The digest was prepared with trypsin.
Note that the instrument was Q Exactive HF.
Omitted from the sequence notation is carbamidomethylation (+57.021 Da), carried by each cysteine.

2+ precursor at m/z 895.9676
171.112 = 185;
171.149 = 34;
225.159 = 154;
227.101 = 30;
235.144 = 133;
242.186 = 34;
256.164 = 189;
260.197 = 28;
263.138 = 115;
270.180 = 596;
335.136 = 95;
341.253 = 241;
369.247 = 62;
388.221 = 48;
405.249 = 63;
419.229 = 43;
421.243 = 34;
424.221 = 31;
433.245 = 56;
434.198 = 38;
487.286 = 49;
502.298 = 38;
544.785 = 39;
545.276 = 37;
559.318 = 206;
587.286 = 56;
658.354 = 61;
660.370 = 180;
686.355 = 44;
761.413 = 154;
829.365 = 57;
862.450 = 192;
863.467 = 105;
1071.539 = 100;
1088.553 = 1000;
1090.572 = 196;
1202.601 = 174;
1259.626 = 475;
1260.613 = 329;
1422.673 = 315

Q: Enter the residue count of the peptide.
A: Residues: 18.

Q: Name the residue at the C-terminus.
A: That is lysine (K).

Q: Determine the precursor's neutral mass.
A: Multiplying (m/z − 1.00728) by 2 gives a neutral mass of 1789.921 Da.

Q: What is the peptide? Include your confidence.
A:
#1 IGVVYGNPETTTGGNALK (99%)

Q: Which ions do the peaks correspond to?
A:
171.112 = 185 [b2+];
171.149 = 34 [?];
225.159 = 154 [?];
227.101 = 30 [internal PE];
235.144 = 133 [internal VY-CO];
242.186 = 34 [a3+];
256.164 = 189 [internal GVV];
260.197 = 28 [y2+];
263.138 = 115 [internal VY];
270.180 = 596 [b3+];
335.136 = 95 [internal YGN];
341.253 = 241 [a4+];
369.247 = 62 [b4+];
388.221 = 48 [?];
405.249 = 63 [?];
419.229 = 43 [internal GVVY];
421.243 = 34 [?];
424.221 = 31 [?];
433.245 = 56 [?];
434.198 = 38 [?];
487.286 = 49 [?];
502.298 = 38 [y5+];
544.785 = 39 [y11++];
545.276 = 37 [?];
559.318 = 206 [y6+];
587.286 = 56 [?];
658.354 = 61 [?];
660.370 = 180 [y7+];
686.355 = 44 [b7-NH3+];
761.413 = 154 [y8+];
829.365 = 57 [?];
862.450 = 192 [y9+];
863.467 = 105 [?];
1071.539 = 100 [y11-NH3+];
1088.553 = 1000 [y11+];
1090.572 = 196 [?];
1202.601 = 174 [y12+];
1259.626 = 475 [y13+];
1260.613 = 329 [?];
1422.673 = 315 [y14+]

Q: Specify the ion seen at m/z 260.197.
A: For m/z 260.197, the assignment is y2+: the last 2 residues (LK), charge 1+.